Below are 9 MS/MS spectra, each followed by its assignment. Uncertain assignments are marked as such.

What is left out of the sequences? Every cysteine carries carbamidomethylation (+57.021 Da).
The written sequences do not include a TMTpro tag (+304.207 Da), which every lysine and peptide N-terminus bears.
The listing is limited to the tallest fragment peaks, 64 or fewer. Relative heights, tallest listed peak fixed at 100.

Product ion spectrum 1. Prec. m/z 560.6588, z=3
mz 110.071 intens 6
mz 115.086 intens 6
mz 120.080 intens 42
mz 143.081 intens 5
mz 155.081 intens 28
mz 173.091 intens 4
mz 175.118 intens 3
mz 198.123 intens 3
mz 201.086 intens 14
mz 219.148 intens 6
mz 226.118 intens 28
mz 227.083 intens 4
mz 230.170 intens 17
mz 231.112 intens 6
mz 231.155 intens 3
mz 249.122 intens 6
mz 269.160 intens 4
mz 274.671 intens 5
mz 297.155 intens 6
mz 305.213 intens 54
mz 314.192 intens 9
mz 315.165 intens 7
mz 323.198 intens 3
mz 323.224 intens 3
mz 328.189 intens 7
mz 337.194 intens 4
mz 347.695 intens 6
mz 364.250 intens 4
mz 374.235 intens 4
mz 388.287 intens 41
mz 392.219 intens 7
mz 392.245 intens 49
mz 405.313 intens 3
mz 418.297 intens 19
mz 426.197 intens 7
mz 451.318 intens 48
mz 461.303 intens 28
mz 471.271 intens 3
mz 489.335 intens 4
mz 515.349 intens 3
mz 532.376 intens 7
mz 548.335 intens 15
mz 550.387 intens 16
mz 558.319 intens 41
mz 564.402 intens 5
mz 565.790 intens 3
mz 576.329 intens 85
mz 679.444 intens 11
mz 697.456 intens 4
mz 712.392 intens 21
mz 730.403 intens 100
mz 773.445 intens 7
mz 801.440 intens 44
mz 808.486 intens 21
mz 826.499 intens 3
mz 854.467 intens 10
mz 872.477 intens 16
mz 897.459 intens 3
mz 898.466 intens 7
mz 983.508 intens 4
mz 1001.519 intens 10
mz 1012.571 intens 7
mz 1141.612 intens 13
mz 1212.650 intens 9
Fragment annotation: 451.318 -> y1+ +K, 550.387 -> y2+ +V, 697.456 -> y3+ +F, 808.486 -> y4+ +E(-h2o), 392.245 -> b1+ +S, 576.329 -> b3+ +PS, 730.403 -> b5+ +PG, 801.440 -> b6+ +A, 872.477 -> b7+ +A, 983.508 -> b8+ +E(-h2o), 532.376 -> y2-H2O+, 679.444 -> y3-H2O+, 558.319 -> b3-H2O+, 712.392 -> b5-H2O+, 854.467 -> b7-H2O+, 364.250 -> a1+, 461.303 -> a2+, 548.335 -> a3+, 773.445 -> a6+, 115.086 -> internal AA-CO, 143.081 -> internal AA, 155.081 -> internal PG, 226.118 -> internal PGA, 297.155 -> internal PGAA, 120.080 -> Imm-F, 305.213 -> cleaved tag
Peptide call: SPSPGAAE(-h2o)FVK
Confidence: 80%
Also possible: something else (20%)

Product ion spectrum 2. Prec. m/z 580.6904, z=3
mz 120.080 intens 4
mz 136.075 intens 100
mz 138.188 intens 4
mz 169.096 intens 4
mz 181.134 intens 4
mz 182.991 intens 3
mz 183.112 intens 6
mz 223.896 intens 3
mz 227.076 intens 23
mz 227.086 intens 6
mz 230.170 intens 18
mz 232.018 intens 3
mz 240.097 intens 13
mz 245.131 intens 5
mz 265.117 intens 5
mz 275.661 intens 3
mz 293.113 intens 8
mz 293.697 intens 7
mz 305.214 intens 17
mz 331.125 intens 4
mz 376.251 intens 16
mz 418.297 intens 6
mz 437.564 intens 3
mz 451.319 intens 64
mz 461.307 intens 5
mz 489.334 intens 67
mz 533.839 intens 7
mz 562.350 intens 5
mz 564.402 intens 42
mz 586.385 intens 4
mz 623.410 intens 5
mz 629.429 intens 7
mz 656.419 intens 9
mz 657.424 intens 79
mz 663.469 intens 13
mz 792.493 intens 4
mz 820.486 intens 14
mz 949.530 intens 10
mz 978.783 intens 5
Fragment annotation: 451.319 -> y1+ +K, 564.402 -> y2+ +L, 663.469 -> y3+ +V, 376.251 -> b1+ +A, 489.334 -> b2+ +L, 586.385 -> b3+ +P, 657.424 -> b4+ +A, 820.486 -> b5+ +Y, 949.530 -> b6+ +E, 629.429 -> a4+, 792.493 -> a5+, 169.096 -> internal PA, 265.117 -> internal YE-CO, 293.113 -> internal YE, 136.075 -> Imm-Y, 305.214 -> cleaved tag
Peptide call: ALPAYEQVLK
Confidence: 99%

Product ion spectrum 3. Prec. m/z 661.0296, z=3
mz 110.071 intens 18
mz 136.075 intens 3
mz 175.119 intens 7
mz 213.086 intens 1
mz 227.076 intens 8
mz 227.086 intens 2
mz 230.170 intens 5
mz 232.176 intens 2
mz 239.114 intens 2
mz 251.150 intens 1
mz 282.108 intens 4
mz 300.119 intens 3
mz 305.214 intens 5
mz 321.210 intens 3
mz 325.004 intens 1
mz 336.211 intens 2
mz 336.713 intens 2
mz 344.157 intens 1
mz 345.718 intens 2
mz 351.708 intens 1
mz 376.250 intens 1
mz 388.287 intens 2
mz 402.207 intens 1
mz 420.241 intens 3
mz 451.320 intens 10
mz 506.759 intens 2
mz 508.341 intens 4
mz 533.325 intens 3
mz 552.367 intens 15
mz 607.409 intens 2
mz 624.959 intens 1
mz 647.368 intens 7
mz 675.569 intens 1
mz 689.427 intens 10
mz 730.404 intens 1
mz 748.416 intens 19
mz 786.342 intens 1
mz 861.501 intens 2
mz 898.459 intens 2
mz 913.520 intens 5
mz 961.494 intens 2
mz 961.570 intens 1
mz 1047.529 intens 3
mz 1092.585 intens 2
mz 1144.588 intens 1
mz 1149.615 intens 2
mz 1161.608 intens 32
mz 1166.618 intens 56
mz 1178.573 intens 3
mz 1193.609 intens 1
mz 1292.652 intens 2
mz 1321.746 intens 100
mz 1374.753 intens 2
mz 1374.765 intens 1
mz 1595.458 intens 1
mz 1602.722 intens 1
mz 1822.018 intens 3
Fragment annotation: 451.320 -> y1+ +K, 552.367 -> y2+ +T, 689.427 -> y3+ +H, 420.241 -> b1+ +D, 533.325 -> b2+ +I, 647.368 -> b3+ +N, 748.416 -> b4+ +T, 1047.529 -> b7+ +PDS, 1178.573 -> b8+ +M, 336.211 -> y3-H2O++, 730.404 -> b4-H2O+, 282.108 -> internal PDS-H2O, 300.119 -> internal PDS, 110.071 -> Imm-H, 305.214 -> cleaved tag, 336.713 -> y3-H2O++ isotope
Peptide call: DINTPDSMLHTK isolated at M+1
Confidence: 99%

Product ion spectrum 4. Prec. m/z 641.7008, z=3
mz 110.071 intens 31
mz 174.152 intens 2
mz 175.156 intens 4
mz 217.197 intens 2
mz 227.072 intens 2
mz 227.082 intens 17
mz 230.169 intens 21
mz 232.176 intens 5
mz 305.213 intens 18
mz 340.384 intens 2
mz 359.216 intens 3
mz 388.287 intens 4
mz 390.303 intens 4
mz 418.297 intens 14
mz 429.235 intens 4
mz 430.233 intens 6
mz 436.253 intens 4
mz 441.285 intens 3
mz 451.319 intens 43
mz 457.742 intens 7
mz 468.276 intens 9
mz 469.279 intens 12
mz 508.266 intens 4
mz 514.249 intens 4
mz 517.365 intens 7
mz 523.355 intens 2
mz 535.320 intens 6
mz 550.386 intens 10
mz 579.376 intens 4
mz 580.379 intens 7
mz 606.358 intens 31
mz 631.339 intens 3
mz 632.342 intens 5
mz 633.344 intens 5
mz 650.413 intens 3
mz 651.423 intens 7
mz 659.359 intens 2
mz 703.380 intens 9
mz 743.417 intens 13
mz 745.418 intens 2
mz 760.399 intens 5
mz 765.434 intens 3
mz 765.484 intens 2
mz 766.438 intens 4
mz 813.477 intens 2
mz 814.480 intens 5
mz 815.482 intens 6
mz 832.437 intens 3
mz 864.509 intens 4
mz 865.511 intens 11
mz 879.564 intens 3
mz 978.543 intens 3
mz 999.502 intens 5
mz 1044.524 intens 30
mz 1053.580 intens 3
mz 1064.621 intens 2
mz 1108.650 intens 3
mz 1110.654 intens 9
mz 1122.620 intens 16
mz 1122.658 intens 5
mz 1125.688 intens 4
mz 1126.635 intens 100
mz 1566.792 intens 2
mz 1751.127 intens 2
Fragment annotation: 451.319 -> y1+ +K, 550.386 -> y2+ +V, 1064.621 -> y7+, 436.253 -> b1+ +M, 535.320 -> b2+ +V, 606.358 -> b3+ +A, 743.417 -> b4+ +H, 429.235 -> b5++ +N, 457.742 -> b6++ +G, 110.071 -> Imm-H, 305.213 -> cleaved tag
Peptide call: MVAHNGEINTVK isolated at M+2
Confidence: 99%

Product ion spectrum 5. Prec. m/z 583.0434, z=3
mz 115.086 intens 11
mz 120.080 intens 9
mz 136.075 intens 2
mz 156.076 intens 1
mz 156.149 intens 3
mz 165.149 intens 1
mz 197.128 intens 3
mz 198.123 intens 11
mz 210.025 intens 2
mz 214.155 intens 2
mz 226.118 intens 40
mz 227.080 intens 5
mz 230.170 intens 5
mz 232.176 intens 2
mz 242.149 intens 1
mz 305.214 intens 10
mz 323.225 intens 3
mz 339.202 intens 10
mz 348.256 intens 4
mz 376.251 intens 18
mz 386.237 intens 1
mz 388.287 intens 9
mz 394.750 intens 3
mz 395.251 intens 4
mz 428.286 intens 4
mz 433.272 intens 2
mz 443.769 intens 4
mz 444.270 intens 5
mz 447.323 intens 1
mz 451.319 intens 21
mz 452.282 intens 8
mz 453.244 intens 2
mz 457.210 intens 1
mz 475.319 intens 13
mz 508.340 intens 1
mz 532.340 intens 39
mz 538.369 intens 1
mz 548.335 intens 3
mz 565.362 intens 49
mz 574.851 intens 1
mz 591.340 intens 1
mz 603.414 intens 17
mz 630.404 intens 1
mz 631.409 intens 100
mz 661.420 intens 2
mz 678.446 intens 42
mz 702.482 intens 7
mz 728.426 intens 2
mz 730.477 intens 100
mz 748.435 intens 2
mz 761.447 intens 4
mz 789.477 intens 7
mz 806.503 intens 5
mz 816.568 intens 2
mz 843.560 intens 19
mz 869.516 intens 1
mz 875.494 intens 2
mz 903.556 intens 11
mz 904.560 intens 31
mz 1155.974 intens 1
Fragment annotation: 451.319 -> y1+ +K, 565.362 -> y2+ +N, 678.446 -> y3+ +L, 806.503 -> y4+ +Q, 903.556 -> y5+ +P, 452.282 -> y5++, 376.251 -> b1+ +A, 475.319 -> b2+ +V, 532.340 -> b3+ +G, 631.409 -> b4+ +V, 730.477 -> b5+ +V, 843.560 -> b6+ +I, 548.335 -> y2-NH3+, 661.420 -> y3-NH3+, 789.477 -> y4-NH3+, 443.769 -> y5-NH3++, 348.256 -> a1+, 447.323 -> a2+, 603.414 -> a4+, 702.482 -> a5+, 198.123 -> internal PQ-CO, 214.155 -> internal QL-CO, 226.118 -> internal PQ, 242.149 -> internal QL, 339.202 -> internal IPQ, 453.244 -> internal PQLN, 305.214 -> cleaved tag, 444.270 -> y5-NH3++ isotope, 904.560 -> y5+ isotope
Peptide call: AVGVVIPQLNK isolated at M+1
Confidence: 99%

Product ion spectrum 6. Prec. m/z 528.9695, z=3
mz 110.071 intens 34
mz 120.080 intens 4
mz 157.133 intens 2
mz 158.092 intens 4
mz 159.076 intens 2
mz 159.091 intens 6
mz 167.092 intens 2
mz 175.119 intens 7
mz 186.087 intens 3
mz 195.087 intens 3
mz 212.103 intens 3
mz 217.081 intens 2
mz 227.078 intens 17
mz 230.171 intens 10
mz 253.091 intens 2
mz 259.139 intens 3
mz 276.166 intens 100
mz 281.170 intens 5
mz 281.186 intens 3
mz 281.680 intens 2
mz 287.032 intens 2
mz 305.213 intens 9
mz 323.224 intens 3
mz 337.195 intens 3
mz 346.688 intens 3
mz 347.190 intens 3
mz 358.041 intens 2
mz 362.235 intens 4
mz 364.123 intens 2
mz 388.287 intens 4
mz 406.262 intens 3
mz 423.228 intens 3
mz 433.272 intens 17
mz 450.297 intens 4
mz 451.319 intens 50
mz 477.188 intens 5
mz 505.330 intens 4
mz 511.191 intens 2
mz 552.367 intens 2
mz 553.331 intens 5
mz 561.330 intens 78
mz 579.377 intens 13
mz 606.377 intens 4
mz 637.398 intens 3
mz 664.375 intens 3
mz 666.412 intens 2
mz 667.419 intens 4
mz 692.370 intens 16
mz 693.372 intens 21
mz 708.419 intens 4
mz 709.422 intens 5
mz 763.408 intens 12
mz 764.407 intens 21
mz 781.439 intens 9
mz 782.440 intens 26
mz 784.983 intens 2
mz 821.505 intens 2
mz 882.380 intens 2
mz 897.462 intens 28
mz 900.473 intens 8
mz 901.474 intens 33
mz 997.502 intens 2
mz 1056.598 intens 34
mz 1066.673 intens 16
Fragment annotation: 451.319 -> y1+ +K, 579.377 -> y2+ +Q, 708.419 -> y3+ +E, 821.505 -> y4+ +L, 362.235 -> b1+ +G, 433.272 -> b2+ +A, 561.330 -> b3+ +Q, 692.370 -> b4+ +M, 763.408 -> b5+ +A, 281.680 -> y2-NH3++, 664.375 -> a4+, 305.213 -> cleaved tag, 693.372 -> b4+ isotope, 709.422 -> y3+ isotope, 764.407 -> b5+ isotope
Peptide call: GAQMALEQK isolated at M+1
Confidence: 90%

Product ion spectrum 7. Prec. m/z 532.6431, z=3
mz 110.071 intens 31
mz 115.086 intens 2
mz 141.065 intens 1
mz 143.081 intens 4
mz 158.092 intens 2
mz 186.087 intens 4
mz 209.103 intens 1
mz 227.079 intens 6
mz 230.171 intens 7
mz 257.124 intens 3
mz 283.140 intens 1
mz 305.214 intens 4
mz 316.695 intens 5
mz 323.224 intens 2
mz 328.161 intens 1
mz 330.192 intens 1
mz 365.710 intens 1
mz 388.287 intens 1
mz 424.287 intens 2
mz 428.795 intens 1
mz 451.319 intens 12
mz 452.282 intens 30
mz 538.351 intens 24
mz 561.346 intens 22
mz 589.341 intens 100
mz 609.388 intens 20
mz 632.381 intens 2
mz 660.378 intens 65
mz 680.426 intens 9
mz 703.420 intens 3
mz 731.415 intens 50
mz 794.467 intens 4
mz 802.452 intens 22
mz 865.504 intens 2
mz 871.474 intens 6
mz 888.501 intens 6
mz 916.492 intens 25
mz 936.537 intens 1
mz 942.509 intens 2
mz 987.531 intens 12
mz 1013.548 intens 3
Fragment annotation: 451.319 -> y1+ +K, 538.351 -> y2+ +S, 609.388 -> y3+ +A, 680.426 -> y4+ +A, 794.467 -> y5+ +N, 865.504 -> y6+ +A, 936.537 -> y7+ +A, 452.282 -> b1+ +F, 589.341 -> b2+ +H, 660.378 -> b3+ +A, 731.415 -> b4+ +A, 802.452 -> b5+ +A, 916.492 -> b6+ +N, 987.531 -> b7+ +A, 424.287 -> a1+, 561.346 -> a2+, 632.381 -> a3+, 703.420 -> a4+, 888.501 -> a6+, 115.086 -> internal AA-CO, 143.081 -> internal AA, 158.092 -> internal AN-CO, 186.087 -> internal AN, 209.103 -> internal HA, 257.124 -> internal AAN, 328.161 -> internal AAAN, 110.071 -> Imm-H, 305.214 -> cleaved tag
Peptide call: FHAAANAASK
Confidence: 99%

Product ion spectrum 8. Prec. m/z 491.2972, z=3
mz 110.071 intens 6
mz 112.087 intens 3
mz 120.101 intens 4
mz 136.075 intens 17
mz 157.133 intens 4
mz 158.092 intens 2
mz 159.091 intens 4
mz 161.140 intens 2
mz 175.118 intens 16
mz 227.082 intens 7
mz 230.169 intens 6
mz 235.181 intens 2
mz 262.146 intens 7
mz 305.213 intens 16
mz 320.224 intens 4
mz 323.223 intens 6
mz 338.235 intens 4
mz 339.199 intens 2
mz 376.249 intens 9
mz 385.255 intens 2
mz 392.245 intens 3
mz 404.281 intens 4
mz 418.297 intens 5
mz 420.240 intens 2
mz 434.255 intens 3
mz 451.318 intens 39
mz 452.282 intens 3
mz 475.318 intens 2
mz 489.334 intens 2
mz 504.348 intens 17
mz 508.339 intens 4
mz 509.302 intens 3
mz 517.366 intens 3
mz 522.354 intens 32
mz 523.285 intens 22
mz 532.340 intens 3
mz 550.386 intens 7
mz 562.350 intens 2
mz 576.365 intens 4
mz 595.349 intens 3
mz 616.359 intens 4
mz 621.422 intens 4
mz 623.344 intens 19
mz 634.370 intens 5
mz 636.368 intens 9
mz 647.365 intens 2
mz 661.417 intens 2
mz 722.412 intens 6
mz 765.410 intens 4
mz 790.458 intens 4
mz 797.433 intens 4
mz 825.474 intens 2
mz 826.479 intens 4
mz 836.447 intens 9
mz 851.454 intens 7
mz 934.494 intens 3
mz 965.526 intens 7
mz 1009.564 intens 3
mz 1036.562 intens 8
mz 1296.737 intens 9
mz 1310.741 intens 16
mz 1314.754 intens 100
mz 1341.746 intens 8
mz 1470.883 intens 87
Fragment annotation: 451.318 -> y1+ +K, 522.354 -> y2+ +A, 376.249 -> b1+ +A, 523.285 -> b2+ +M(ox), 636.368 -> b3+ +L, 765.410 -> b4+ +E, 836.447 -> b5+ +A, 1470.883 -> prec+, 305.213 -> cleaved tag
Peptide call: AM(ox)LEALAK isolated at M+1
Confidence: 90%
Looks chimeric with: FGNVEVAK, 3+, precursor 491.30. Ions: 509.302 -> b2+, 621.422 -> y3+, 623.344 -> b3+, 722.412 -> b4+, 851.454 -> b5+

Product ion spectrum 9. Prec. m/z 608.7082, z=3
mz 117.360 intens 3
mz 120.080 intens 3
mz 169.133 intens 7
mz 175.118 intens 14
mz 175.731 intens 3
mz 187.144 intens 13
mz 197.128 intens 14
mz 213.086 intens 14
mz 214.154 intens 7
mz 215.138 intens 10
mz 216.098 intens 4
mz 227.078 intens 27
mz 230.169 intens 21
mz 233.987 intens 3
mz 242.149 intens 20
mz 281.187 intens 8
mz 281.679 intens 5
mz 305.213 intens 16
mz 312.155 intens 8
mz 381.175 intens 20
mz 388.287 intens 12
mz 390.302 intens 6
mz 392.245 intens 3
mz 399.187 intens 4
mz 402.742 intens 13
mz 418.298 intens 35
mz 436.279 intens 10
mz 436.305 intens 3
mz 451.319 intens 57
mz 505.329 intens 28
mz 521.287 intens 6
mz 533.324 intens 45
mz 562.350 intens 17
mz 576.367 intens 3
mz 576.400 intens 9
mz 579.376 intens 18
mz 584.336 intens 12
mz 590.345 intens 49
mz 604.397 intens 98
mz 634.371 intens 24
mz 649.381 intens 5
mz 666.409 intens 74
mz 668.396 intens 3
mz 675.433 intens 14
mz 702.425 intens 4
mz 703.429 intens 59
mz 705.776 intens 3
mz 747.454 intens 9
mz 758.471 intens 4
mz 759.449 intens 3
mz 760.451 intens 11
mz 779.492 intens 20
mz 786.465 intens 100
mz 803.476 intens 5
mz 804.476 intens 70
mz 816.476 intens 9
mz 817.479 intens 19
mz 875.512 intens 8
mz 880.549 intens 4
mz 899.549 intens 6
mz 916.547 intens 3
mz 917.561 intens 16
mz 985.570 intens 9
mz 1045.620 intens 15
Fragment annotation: 451.319 -> y1+ +K, 579.376 -> y2+ +Q, 666.409 -> y3+ +S, 779.492 -> y4+ +L, 418.298 -> b1+ +L, 533.324 -> b2+ +N(deam), 590.345 -> b3+ +G, 703.429 -> b4+ +L, 804.476 -> b5+ +T, 917.561 -> b6+ +L, 1045.620 -> b7+ +Q, 281.679 -> y2-NH3++, 649.381 -> y3-NH3+, 786.465 -> b5-H2O+, 899.549 -> b6-H2O+, 390.302 -> a1+, 505.329 -> a2+, 562.350 -> a3+, 675.433 -> a4+, 187.144 -> internal LT-CO, 197.128 -> internal LT-H2O, 214.154 -> internal LQ-CO, 215.138 -> internal LT, 216.098 -> internal SQ, 242.149 -> internal LQ, 305.213 -> cleaved tag
Peptide call: LN(deam)GLTLQLSQK
Confidence: 99%

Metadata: Proteins were cut into peptides with trypsin. Spectra were acquired on Orbitrap Exploris 480. Processing: isotope clusters collapsed and converted to charge 1; other peaks left as measured.